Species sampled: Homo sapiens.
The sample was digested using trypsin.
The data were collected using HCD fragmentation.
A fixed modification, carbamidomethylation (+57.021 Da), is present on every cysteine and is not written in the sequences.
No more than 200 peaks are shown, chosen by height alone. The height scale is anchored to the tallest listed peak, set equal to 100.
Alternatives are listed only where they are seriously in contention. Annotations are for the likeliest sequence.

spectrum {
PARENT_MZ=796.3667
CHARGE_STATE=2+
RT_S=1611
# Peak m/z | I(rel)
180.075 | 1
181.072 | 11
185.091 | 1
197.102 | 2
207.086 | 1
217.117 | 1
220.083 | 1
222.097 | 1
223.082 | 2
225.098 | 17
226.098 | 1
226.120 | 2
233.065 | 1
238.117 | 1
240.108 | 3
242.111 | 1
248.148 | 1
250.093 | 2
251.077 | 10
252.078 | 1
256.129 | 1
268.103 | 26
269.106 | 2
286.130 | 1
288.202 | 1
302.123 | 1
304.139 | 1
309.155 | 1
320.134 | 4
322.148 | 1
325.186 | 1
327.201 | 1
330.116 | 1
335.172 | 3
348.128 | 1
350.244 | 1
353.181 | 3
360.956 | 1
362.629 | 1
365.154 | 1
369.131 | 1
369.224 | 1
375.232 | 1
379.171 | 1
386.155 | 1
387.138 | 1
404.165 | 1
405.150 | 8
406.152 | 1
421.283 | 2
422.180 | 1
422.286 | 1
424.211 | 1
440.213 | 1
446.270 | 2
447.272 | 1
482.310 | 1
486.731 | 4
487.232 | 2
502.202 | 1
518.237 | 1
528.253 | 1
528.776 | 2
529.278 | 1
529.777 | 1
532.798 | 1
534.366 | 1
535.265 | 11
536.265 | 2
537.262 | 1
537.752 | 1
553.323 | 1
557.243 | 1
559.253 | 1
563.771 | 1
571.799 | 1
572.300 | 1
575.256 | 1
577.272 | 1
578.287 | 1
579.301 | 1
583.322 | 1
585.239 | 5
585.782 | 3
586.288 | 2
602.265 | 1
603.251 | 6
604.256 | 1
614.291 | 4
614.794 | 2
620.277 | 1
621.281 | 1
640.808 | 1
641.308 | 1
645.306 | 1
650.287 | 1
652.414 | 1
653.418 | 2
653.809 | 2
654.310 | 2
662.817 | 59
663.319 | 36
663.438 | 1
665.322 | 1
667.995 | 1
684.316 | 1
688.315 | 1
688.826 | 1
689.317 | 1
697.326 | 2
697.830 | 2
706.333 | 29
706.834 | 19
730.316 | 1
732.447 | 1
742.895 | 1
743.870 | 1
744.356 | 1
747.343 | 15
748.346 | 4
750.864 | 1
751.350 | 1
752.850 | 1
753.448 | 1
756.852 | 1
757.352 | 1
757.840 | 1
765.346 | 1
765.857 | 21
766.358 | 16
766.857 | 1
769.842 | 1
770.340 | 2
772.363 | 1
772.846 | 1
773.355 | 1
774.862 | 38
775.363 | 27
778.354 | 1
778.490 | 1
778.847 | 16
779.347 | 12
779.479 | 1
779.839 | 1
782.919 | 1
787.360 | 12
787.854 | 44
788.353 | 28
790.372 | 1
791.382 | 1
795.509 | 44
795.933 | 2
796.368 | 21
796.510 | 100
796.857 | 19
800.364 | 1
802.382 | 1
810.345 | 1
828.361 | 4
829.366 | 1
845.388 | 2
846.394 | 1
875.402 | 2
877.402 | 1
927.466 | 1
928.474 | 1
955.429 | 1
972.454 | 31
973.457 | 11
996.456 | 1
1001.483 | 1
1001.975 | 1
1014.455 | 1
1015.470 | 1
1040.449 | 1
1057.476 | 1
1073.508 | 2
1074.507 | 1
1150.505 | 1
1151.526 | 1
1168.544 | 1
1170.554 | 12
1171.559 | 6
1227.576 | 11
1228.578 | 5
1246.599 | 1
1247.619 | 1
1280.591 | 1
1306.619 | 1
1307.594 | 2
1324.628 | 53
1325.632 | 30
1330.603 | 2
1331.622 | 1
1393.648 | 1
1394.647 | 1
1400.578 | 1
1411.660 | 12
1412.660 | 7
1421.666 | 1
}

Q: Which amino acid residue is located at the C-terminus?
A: Arginine (R).

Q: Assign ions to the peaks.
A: y2+ +LR (288.20) | y3+ +S (375.23) | y4+ +C (535.27) | y5+ +D (650.29) | y6+ +P (747.34) | y7+ +Q (875.40) | y8+ +P (972.45) | y8++ (486.73) | y9+ +T (1073.51) | y10+ +P (1170.55) | y10++ (585.78) | y11+ +G (1227.58) | y11++ (614.29) | y12+ +P (1324.63) | y12++ (662.82) | y13+ +S (1411.66) | y13++ (706.33) | b1+ +(carb)-H (181.07) | b2+ +S (268.10) | b3+ +P (365.15) | b4+ +G (422.18) | b6+ +PT (620.28) | b8+ +PQ (845.39) | b10+ +PD (1057.48) | y4-NH3+ (518.24) | y6-NH3+ (730.32) | y8-NH3+ (955.43) | y9-H2O++ (528.25) | y10-NH3++ (577.27) | y12-H2O+ (1306.62) | y12-NH3+ (1307.59) | y12-H2O++ (653.81) | y13-H2O+ (1393.65) | y13-H2O++ (697.33) | b2-H2O+ (250.09) | b4-H2O+ (404.17) | b6-H2O+ (602.27) | b8-NH3+ (828.36) | b10-NH3+ (1040.45) | b13-NH3+ (1400.58) | a2+ (240.11) | parent-H2O++ (787.36) | parent-NH3++ (787.85) | parent++ (796.37) | SP internal (185.09) | PQ internal (226.12) | GPT-H2O internal (238.12) | SPG internal (242.11) | GPT internal (256.13) | PGPT internal (353.18) | b2+ iso1 (269.11) | y8++ iso1 (487.23) | y4+ iso1 (536.27) | y10++ iso1 (586.29) | y11++ iso1 (614.79) | b6+ iso1 (621.28) | y12-H2O++ iso1 (654.31) | y12++ iso1 (663.32) | y13-H2O++ iso1 (697.83) | y13++ iso1 (706.83) | y6+ iso1 (748.35) | parent-NH3++ iso1 (788.35) | b8-NH3+ iso1 (829.37) | b8+ iso1 (846.39) | y8+ iso1 (973.46) | y9+ iso1 (1074.51) | y10+ iso1 (1171.56) | y11+ iso1 (1228.58) | y12+ iso1 (1325.63) | y13-H2O+ iso1 (1394.65) | y13+ iso1 (1412.66)

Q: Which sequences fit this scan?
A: (carb)-HSPGPTPQPDCSLR - 99%

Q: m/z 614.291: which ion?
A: Ion: y11++. m/z: 614.291. Corresponds to the last 11 residues (GPTPQPDCSLR), charge 2+.

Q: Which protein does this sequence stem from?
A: Protein GREB1 (GREB1, Q4ZG55), residues 1192 to 1205.

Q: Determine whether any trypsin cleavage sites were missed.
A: No, none.

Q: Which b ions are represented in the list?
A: b1, b2, b3, b4, b6, b8 and b10.